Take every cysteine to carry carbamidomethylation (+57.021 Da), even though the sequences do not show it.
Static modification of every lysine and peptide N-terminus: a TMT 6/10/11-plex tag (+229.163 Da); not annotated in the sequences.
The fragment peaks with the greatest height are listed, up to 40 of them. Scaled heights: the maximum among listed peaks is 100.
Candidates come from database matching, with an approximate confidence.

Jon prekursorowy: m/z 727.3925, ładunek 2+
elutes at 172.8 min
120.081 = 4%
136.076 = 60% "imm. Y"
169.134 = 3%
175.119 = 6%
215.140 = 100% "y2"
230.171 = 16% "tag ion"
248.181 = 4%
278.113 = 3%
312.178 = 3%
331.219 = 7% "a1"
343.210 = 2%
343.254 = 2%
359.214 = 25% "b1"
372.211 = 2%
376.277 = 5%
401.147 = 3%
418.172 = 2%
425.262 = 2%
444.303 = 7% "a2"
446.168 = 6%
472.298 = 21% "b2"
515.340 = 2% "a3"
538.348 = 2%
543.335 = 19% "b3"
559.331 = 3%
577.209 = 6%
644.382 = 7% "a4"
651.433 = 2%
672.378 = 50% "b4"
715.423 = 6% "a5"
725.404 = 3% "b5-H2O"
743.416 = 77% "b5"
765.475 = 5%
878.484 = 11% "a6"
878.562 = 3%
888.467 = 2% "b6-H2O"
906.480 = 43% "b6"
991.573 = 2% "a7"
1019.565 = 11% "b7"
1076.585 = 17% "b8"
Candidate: EIAEAYLGYPV
Reliability: 99%
Other possibilities: none in contention
Modifications: only the fixed ones
Share of listed intensity explained: 88%
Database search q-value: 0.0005
Neutral mass: 1452.770 Da
Order not fixed by the main ion series: P10-V11

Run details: The sample was obtained from Homo sapiens. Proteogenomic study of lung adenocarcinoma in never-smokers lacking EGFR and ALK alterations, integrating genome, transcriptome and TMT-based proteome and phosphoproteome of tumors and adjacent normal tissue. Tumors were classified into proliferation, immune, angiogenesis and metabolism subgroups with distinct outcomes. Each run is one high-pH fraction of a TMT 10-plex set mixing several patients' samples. The sample: material: lung tissue; clinical group: never-smoker lung adenocarcinoma without EGFR or ALK alteration; extract: tryptic peptides, high-pH reversed-phase fraction, global proteome; fraction: 8. The sample was digested using trypsin. The mass spectrometer used was Q Exactive, with HCD as the fragmentation method.